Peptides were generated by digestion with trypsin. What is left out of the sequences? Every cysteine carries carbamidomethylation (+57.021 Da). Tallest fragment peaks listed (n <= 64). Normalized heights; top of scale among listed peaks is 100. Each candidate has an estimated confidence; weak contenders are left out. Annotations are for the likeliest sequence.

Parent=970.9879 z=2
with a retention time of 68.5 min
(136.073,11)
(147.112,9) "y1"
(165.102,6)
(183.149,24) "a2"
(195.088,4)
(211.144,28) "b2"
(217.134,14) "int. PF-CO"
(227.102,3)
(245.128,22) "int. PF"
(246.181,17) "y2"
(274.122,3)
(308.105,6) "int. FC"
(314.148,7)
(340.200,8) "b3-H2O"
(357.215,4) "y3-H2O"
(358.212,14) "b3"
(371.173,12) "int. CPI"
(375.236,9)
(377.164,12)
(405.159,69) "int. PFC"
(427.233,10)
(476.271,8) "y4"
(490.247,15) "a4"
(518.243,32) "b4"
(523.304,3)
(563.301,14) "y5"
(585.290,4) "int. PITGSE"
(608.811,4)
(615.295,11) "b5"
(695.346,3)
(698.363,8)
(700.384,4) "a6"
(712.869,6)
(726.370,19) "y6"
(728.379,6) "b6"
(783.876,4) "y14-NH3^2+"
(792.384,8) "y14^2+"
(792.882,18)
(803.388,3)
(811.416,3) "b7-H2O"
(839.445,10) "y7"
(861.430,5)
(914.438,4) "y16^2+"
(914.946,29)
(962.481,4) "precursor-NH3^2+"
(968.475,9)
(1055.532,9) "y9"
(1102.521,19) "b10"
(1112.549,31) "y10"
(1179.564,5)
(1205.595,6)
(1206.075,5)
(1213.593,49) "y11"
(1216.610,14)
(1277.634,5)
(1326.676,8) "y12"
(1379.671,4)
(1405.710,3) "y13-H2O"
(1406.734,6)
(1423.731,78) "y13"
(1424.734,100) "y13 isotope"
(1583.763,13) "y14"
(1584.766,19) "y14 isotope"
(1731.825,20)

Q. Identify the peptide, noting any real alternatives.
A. IPFCPITGSEIYSTEVK
Certainty: high

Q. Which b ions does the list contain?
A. b2, b3, b4, b5, b6 and b10.